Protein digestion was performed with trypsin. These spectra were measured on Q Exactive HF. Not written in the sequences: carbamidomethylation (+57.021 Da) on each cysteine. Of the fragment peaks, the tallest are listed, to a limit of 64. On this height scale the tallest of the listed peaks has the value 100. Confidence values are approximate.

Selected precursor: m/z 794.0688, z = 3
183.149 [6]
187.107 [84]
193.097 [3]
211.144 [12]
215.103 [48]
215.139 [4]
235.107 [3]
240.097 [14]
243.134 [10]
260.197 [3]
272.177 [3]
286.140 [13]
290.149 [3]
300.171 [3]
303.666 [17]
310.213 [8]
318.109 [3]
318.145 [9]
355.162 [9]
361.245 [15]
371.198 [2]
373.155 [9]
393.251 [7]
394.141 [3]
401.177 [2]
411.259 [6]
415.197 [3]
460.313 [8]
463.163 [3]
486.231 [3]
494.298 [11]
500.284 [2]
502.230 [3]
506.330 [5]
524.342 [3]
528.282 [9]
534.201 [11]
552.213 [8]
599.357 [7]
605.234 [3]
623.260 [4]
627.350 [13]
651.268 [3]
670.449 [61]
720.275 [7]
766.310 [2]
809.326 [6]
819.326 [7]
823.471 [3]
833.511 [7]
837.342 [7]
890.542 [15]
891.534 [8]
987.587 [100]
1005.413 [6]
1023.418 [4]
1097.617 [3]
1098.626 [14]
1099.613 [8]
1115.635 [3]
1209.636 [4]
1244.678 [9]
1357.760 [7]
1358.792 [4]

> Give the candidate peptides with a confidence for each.
DVASFMDAWLEQPGYPLVTLK
Confidence in the match: very strong, 99%

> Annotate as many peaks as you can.
183.149 int. PL-CO | 187.107 a2 | 211.144 int. PL | 215.103 b2 | 215.139 int. TL | 235.107 int. SF | 243.134 int. LE | 260.197 y2 | 272.177 int. WL-CO | 286.140 b3 | 300.171 int. WL | 310.213 int. PLV | 318.109 int. MDA | 318.145 int. PGY | 355.162 b4-H2O | 361.245 y3 | 394.141 int. FMD | 411.259 int. PLVT | 415.197 int. PGYP | 460.313 y4 | 486.231 int. DAWL | 494.298 y9(2+) | 502.230 b5-H2O | 524.342 int. PLVTL | 528.282 int. PGYPL | 627.350 int. PGYPLV | 670.449 y6 | 766.310 b7 | 819.326 b8-H2O | 833.511 y7 | 837.342 b8 | 890.542 y8 | 987.587 y9 | 1005.413 b9-H2O | 1023.418 b9 | 1097.617 y10-H2O | 1098.626 y10-NH3 | 1115.635 y10 | 1244.678 y11 | 1357.760 y12

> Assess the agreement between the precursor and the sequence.
Theoretical m/z = 794.0680, thus error = +1.0 ppm.

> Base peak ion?
m/z: 987.587 | Ion: y9 | Description: the last 9 residues (PGYPLVTLK), charge 1+

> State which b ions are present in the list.
b2, b3, b7, b8 and b9.

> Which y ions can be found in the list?
y2, y3, y4, y6, y7, y8, y9, y10, y11 and y12.